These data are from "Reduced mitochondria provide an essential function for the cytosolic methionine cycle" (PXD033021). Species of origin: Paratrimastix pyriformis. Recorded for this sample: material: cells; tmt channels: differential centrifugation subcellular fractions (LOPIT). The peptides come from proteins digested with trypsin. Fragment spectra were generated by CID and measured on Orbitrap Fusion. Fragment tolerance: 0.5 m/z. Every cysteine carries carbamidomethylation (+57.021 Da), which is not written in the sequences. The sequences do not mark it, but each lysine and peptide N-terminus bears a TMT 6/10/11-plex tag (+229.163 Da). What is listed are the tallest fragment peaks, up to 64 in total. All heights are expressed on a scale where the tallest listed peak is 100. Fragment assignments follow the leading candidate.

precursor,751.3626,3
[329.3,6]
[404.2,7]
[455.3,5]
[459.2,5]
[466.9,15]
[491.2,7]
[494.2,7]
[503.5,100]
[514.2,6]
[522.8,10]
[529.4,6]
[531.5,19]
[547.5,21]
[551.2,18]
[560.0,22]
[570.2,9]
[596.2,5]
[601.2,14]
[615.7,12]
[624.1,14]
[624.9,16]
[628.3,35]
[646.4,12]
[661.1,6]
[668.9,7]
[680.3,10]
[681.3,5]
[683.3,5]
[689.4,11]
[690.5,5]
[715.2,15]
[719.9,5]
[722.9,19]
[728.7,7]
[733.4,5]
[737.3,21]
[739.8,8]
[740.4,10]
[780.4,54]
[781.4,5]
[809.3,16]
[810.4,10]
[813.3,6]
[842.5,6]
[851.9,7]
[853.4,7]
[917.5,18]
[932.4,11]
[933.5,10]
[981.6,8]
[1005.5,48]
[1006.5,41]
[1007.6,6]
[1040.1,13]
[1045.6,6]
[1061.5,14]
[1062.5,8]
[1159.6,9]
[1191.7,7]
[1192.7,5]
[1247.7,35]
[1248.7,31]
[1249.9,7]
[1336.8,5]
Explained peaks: 329.3 [b1+], 404.2 [y3+], 466.9 [b6++], 494.2 [y8-H2O++], 503.5 [y8++], 529.4 [b3+], 531.5 [b7++], 551.2 [y4+], 560.0 [b8++], 596.2 [y10++], 624.1 [b9++], 661.1 [y11++], 680.3 [y5+], 681.3 [y5+ isotope], 689.4 [b4+], 690.5 [b4+ isotope], 809.3 [y6+], 810.4 [y6+ isotope], 842.5 [b13-H2O++], 853.4 [y14-H2O++], 932.4 [b6+], 1005.5 [y8+], 1061.5 [b7+], 1062.5 [b7+ isotope], 1191.7 [y10+], 1192.7 [y10+ isotope], 1247.7 [b9+], 1248.7 [b9+ isotope]
First choice: VSLCNEEGEPVEEFQTR
Confidence in the match: secure, 99%
Mods: only the fixed ones
Formula: C92[13C]4H151N24[15N]O35S
Theoretical neutral mass: 2251.0630 Da
Error: +1.3 ppm
Share of listed intensity explained: 50%
Bond coverage: 11 of 16
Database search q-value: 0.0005
Protein match: Intraflagellar transport protein (PAPYR_2273, A0ABQ8URT2)
Position in protein: 31-47
Species: Paratrimastix pyriformis
Stretches of unproven order: S2-L3, N5-E6, P10-V11, Q15-R17